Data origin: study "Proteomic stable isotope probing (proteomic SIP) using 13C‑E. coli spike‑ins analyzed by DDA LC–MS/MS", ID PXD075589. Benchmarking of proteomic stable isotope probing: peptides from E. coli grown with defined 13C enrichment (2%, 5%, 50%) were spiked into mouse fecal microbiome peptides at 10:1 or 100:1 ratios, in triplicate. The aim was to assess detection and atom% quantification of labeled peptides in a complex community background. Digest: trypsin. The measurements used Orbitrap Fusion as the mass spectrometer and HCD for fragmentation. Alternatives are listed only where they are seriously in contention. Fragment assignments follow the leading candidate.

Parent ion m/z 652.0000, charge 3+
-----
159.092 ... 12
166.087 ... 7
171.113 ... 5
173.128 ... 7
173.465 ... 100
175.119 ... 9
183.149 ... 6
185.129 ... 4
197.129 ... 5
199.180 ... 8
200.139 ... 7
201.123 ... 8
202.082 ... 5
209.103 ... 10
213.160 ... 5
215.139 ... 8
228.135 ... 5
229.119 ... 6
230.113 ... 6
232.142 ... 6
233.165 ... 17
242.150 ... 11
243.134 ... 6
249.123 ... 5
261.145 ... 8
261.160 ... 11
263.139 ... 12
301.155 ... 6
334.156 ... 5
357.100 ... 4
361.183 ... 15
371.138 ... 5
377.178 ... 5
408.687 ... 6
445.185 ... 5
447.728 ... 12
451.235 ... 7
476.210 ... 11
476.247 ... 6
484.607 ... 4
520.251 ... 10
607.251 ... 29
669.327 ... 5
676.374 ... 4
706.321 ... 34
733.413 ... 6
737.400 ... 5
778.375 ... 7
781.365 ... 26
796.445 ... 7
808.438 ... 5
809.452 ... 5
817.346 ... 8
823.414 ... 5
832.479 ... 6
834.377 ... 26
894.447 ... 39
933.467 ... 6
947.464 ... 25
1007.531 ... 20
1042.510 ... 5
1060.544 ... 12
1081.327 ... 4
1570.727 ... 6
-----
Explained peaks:
y1	175.119
y2	232.142
y3	361.183
y4	476.210
y5	607.251
y6	706.321
y7	834.377
y8	947.464
y9	1060.544
b2	209.103
b5	520.251
b7	781.365
b8	894.447
b8 2+	447.728
b9	1007.531
y7-NH3	817.346
y7-H2O 2+	408.687
y16-NH3 2+	933.467
internal-NL-CO	200.139
internal-NL	228.135
internal-LQ	242.150
Proposed peptide: AHPDVFNLLLQVMDEGR - 99%
Modified residues: none
Precursor mass error: +0.2 ppm
Share of listed intensity explained: 47%
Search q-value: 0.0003
Precursor neutral mass: 1952.978 Da
Residues the ladder does not order: A1-H2, P3-V5, F6-N7